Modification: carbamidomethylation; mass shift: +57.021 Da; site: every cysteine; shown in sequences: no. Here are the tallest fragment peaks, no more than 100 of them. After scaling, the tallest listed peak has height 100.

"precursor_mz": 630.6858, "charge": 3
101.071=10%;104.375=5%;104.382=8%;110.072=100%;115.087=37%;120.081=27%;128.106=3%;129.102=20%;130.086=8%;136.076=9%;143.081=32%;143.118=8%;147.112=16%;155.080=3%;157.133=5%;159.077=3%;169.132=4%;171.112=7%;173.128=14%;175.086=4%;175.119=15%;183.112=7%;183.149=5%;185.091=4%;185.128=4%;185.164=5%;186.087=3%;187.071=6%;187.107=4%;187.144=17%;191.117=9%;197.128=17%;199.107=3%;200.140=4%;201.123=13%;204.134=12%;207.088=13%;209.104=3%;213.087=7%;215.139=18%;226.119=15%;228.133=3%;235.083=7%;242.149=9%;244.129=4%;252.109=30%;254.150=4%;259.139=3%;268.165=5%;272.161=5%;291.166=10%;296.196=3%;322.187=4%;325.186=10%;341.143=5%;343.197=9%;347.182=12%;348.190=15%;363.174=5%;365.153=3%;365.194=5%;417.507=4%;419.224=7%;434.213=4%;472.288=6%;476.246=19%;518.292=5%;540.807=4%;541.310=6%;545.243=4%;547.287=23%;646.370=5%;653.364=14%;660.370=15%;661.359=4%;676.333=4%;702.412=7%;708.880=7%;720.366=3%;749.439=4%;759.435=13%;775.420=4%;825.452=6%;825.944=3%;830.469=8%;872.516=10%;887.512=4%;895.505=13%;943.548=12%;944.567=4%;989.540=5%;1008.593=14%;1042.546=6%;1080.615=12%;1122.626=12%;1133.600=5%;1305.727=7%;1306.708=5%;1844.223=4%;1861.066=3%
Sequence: AAVTLEPQHALVLAGAGSGK
Confidence: firm, 99%
Other possibilities: n/a
PTMs: none | Explained intensity: 62% | Backbone bonds with an ion: 16 of 19 | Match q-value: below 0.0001 | Precursor neutral mass: 1889.036 Da | Order taken from the database: L5-E6, P7-Q8
Fragment ions:
| m/z | ion |
|---|---|
| 101.071 | imm(Q) |
| 110.072 | imm(H) |
| 115.087 | a(2) |
| 129.102 | y(1)-H2O |
| 130.086 | y(1)-NH3 |
| 143.081 | b(2) |
| 143.118 | int. AV-CO |
| 147.112 | y(1) |
| 157.133 | int. AL-CO |
| 171.112 | int. AV |
| 173.128 | int. VT-CO |
| 183.112 | int. VT-H2O |
| 185.128 | int. AL |
| 186.087 | int. GAG |
| 187.107 | y(2)-NH3 |
| 187.144 | int. TL-CO |
| 197.128 | int. TL-H2O |
| 201.123 | int. VT |
| 204.134 | y(2) |
| 209.104 | int. HA |
| 215.139 | int. TL |
| 226.119 | int. PQ |
| 242.149 | b(3) |
| 254.150 | int. AVT-H2O |
| 272.161 | int. AVT |
| 291.166 | y(3) |
| 322.187 | int. HAL |
| 325.186 | b(4)-H2O |
| 343.197 | b(4) |
| 348.190 | y(4) |
| 363.174 | int. PQH |
| 419.224 | y(5) |
| 434.213 | int. PQHA |
| 476.246 | y(6) |
| 540.807 | y(12)^2 |
| 547.287 | y(7) |
| 646.370 | int. PQHALV |
| 653.364 | y(14)^2 |
| 660.370 | y(8) |
| 708.880 | y(15)-H2O^2 |
| 759.435 | y(9) |
| 872.516 | y(10) |
| 943.548 | y(11) |
| 1080.615 | y(12) |
| 1305.727 | y(14) |

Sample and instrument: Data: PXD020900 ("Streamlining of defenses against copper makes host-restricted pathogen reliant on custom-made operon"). Taxonomy: Bordetella bronchiseptica. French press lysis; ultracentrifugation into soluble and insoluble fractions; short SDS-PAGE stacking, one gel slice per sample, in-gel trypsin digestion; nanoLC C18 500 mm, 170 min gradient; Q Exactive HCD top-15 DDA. The protease used was trypsin. Instrument: Q Exactive.